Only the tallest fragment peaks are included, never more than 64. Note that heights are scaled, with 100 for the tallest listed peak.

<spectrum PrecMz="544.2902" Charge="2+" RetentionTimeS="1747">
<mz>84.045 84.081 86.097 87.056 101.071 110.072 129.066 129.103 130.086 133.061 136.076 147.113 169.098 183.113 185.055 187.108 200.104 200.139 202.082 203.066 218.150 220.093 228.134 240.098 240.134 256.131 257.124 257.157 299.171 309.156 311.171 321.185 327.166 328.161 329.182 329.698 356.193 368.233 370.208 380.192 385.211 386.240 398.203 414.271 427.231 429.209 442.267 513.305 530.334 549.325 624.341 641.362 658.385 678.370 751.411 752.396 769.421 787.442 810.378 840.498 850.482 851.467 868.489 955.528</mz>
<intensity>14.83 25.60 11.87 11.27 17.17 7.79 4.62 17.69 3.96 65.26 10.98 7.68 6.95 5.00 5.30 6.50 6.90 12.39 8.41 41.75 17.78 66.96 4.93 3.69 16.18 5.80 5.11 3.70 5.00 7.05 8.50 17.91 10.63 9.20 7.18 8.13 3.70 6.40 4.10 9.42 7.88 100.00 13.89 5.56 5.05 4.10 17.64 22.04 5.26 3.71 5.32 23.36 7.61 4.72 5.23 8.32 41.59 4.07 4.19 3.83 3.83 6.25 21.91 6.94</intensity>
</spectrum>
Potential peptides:
1) KAEIAQQVSN - 99%
Mods: none
Precursor mass error: -1.0 ppm
Matched intensity: 65%
Bond coverage: 8 of 9
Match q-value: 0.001
Source protein: Immunogenic 23 kDa lipoprotein PG3 (PBR_1942, D8DWB4)
Position in protein: 81-90
Precursor neutral mass: 1086.566 Da
Peptide ends: one end was not made by the enzyme
Order taken from the database: K1-A2
Assignments: {"84.045": "immonium E-H2O", "84.081": "immonium K-NH3", "86.097": "immonium L/I", "87.056": "immonium N", "101.071": "immonium Q", "133.061": "y1", "169.098": "VS-H2O internal", "183.113": "b2-NH3", "187.108": "VS internal", "200.104": "AQ internal", "200.139": "b2", "202.082": "y2-H2O", "203.066": "y2-NH3", "220.093": "y2", "228.134": "QV internal", "257.124": "QQ internal", "257.157": "b5²⁺", "311.171": "b3-H2O", "321.185": "b6²⁺", "328.161": "AQQ internal", "329.182": "b3", "356.193": "QQV internal", "385.211": "b7²⁺", "414.271": "a4", "427.231": "AQQV internal", "429.209": "y4-H2O", "442.267": "b4", "513.305": "b5", "624.341": "b6-NH3", "641.362": "b6", "751.411": "b7-H2O", "752.396": "b7-NH3", "769.421": "b7", "840.498": "a8", "850.482": "b8-H2O", "851.467": "b8-NH3", "868.489": "b8", "955.528": "b9"}

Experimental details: The sample was prepared from Segatella baroniae B14. The sample: strain: B14; material: cells; medium: M2-B. Enzyme used for proteolysis: trypsin. Instrument used: Q Exactive HF. Fragmentation used: HCD.